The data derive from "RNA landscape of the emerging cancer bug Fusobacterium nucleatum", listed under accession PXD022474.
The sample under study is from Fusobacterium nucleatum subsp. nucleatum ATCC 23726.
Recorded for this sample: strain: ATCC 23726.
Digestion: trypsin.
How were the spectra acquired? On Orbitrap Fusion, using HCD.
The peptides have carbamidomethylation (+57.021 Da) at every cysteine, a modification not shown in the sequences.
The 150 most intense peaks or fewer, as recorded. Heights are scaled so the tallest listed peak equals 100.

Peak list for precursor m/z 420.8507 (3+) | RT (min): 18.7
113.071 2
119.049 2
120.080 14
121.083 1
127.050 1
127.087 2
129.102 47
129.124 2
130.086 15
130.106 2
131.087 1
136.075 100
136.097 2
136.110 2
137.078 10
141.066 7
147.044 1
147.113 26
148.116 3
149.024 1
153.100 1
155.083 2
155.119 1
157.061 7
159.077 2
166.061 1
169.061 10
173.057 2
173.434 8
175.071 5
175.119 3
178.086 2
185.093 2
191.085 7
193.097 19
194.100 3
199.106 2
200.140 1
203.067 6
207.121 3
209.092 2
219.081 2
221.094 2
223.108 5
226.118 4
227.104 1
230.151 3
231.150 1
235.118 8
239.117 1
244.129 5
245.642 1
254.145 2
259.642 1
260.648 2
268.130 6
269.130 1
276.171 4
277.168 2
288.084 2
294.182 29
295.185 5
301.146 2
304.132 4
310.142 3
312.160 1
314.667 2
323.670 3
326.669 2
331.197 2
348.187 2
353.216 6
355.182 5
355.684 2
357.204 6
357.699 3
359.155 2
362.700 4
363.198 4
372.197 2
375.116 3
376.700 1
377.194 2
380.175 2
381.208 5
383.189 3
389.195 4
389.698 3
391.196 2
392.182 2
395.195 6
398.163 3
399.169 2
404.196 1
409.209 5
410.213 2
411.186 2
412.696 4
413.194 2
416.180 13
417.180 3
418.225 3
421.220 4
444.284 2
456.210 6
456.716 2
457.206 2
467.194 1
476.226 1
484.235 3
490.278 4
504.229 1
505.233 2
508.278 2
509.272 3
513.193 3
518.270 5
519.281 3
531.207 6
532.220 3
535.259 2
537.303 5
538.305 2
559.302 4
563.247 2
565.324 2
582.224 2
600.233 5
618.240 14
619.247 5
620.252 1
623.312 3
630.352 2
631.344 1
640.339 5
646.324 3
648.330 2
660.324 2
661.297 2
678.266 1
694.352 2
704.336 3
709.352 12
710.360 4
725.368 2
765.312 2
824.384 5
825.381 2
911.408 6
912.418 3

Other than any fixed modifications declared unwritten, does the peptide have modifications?
None to report.

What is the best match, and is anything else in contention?
EGYSDGDKDFK (99%)

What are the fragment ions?
y1+: 147.113
y2+: 294.182
y3+: 409.209
y4+: 537.303
y5++: 326.669
y6+: 709.352
y6++: 355.182
y7+: 824.384
y7++: 412.696
y8+: 911.408
y8++: 456.210
y1-H2O+: 129.102
y1-NH3+: 130.086
y2-H2O+: 276.171
y3-H2O+: 391.196
y3-NH3+: 392.182
b2-H2O+: 169.061
a2+: 159.077
internal-DG: 173.057
internal-SD-CO: 175.071
internal-GY-CO: 193.097
internal-SD: 203.067
internal-GY: 221.094
internal-DK: 244.129
internal-DGD: 288.084
internal-DKD: 359.155
internal-SDGD: 375.116
internal-DGDK: 416.180
imm F: 120.080
imm Y: 136.075
imm F isotope: 121.083
y1-H2O+ isotope: 130.106
imm Y isotope: 137.078
y1+ isotope: 148.116
internal-GY-CO isotope: 194.100
y2+ isotope: 295.185
y6++ isotope: 355.684
y3+ isotope: 410.213
y7++ isotope: 413.194
internal-DGDK isotope: 417.180
y8++ isotope: 456.716
y4+ isotope: 538.305
y6+ isotope: 710.360
y7+ isotope: 825.381
y8+ isotope: 912.418

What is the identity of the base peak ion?
Ion: imm Y. m/z: 136.075. Corresponds to the immonium ion of tyrosine.

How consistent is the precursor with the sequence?
theoretical_mz=420.8508; error=-0.3 ppm.